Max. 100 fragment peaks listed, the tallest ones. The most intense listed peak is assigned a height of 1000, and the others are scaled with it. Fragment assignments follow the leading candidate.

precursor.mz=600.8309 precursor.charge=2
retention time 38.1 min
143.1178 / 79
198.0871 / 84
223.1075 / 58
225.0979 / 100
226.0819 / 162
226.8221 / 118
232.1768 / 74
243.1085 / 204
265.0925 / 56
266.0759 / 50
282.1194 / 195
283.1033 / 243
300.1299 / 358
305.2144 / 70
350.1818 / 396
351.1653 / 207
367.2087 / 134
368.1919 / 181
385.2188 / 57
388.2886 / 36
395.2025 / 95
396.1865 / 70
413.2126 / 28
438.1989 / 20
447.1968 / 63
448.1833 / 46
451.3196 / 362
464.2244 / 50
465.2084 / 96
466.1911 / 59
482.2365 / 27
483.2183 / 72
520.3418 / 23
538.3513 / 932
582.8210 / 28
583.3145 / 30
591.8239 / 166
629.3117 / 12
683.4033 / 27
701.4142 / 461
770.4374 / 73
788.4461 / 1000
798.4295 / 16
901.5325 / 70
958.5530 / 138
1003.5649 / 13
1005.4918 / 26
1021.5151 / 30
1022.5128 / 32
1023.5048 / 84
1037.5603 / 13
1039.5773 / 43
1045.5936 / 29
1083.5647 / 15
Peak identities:
451.3196 y1 +K(tmtpro)
538.3513 y2 +S
701.4142 y3 +Y
788.4461 y4 +S
901.5325 y5 +I
958.5530 y6 +G
243.1085 b2 +QN
300.1299 b3 +G
413.2126 b4 +I
520.3418 y2-H2O
683.4033 y3-H2O
770.4374 y4-H2O
225.0979 b2-H2O
226.0819 b2-NH3
282.1194 b3-H2O
283.1033 b3-NH3
395.2025 b4-H2O
396.1865 b4-NH3
482.2365 b5-H2O
483.2183 b5-NH3
385.2188 a4
591.8239 prec-H2O(2+)
305.2144 intact tag
Hits:
  QNGISYSK(tmtpro) - very high
Modified residues: a TMTpro tag on K8
Elemental formula: C46[13C]7H86N12[15N]2O17
Precursor mass error: +0.1 ppm

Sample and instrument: Proteolytic enzyme: trypsin. Run on Orbitrap Fusion Lumos.